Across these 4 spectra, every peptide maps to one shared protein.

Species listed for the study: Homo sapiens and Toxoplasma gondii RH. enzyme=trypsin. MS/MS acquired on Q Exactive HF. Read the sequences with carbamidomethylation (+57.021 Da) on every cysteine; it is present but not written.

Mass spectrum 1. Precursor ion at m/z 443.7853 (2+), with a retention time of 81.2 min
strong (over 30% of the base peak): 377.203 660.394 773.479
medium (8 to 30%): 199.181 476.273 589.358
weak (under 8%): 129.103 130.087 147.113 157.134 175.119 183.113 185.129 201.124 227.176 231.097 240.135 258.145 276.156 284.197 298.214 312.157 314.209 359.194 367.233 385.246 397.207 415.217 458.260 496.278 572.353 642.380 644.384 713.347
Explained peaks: 129.103 = y1-H2O+ | 130.087 = y1-NH3+ | 147.113 = y1+ | 157.134 = LA-CO internal | 183.113 = VT-H2O internal | 185.129 = LA internal | 199.181 = a2+ | 201.124 = VT internal | 227.176 = b2+ | 231.097 = TE internal | 258.145 = y2-H2O+ | 276.156 = y2+ | 284.197 = ALV internal | 298.214 = b3+ | 314.209 = LVT internal | 359.194 = y3-H2O+ | 377.203 = y3+ | 385.246 = ALVT internal | 458.260 = y4-H2O+ | 476.273 = y4+ | 589.358 = y5+ | 642.380 = y6-H2O+ | 660.394 = y6+ | 773.479 = y7+
Potential peptides:
- LLALVTEK (99%)

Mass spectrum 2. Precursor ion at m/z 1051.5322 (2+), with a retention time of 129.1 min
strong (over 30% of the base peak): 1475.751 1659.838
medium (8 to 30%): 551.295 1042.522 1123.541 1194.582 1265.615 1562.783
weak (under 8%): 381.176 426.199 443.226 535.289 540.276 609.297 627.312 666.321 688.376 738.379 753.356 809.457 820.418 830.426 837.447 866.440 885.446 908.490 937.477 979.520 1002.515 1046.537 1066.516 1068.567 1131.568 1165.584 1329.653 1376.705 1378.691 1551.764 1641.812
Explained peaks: 426.199 = b4-NH3+ | 443.226 = b4+ | 540.276 = b5+ | 551.295 = y5+ | 609.297 = b6-H2O+ | 627.312 = b6+ | 666.321 = y6+ | 738.379 = y15++ | 753.356 = y7+ | 809.457 = a8+ | 820.418 = b8-NH3+ | 830.426 = y17++ | 837.447 = b8+ | 866.440 = y8+ | 885.446 = y18-H2O++ | 908.490 = b9+ | 937.477 = y9+ | 979.520 = b10+ | 1042.522 = precursor-H2O++ | 1066.516 = y10+ | 1123.541 = y11+ | 1165.584 = b12+ | 1194.582 = y12+ | 1265.615 = y13+ | 1378.691 = y14+ | 1475.751 = y15+ | 1551.764 = b16+ | 1562.783 = y16+ | 1641.812 = y17-H2O+ | 1659.838 = y17+
Potential peptides:
- KGEQPSPIAAGEALSDYAAAR (99%)

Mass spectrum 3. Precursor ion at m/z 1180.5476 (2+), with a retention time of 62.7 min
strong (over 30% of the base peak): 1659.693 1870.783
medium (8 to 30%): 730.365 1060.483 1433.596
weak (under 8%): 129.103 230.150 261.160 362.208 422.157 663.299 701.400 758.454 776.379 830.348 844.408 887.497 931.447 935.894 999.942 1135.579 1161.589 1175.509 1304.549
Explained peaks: 230.150 = TK internal | 261.160 = b2+ | 362.208 = b3+ | 701.400 = b6+ | 730.365 = y6+ | 830.348 = y14++ | 844.408 = y7+ | 931.447 = y8+ | 935.894 = y16++ | 999.942 = y17++ | 1060.483 = y9+ | 1175.509 = y10+ | 1304.549 = y11+ | 1433.596 = y12+ | 1659.693 = y14+ | 1870.783 = y16+
Potential peptides:
- LFTKPNPEEEDESNPNASWR (99%)

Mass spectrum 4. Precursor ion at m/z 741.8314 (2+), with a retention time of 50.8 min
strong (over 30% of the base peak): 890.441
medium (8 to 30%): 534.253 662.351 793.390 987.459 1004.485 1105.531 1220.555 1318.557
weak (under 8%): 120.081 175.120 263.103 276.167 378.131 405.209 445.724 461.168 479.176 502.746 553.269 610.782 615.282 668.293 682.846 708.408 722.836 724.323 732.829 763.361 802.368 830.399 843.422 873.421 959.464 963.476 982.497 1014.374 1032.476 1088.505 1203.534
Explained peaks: 120.081 = immonium F | 175.120 = y1+ | 263.103 = b2+ | 276.167 = y2+ | 378.131 = b3+ | 405.209 = y3+ | 445.724 = y7++ | 461.168 = b4-H2O+ | 479.176 = b4+ | 502.746 = y8++ | 534.253 = y4+ | 553.269 = y9++ | 610.782 = y10++ | 615.282 = PMKEE internal | 662.351 = y5+ | 668.293 = y11++ | 732.829 = precursor-H2O++ | 793.390 = y6+ | 873.421 = y7-NH3+ | 890.441 = y7+ | 987.459 = y8-NH3+ | 1004.485 = y8+ | 1088.505 = y9-NH3+ | 1105.531 = y9+ | 1203.534 = y10-NH3+ | 1220.555 = y10+ | 1318.557 = y11-NH3+
Potential peptides:
- FDDTNPMKEETR (99%)

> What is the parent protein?
glutamine--tRNA ligase (BN1205_007070, B6KTZ0, Toxoplasma gondii).

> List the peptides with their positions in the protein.
KGEQPSPIAAGEALSDYAAAR (65-85), FDDTNPMKEETR (312-323), LLALVTEK (519-526), LFTKPNPEEEDESNPNASWR (722-741).

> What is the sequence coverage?
Of the 860 residues in the protein, the peptides cover 61, or 7%.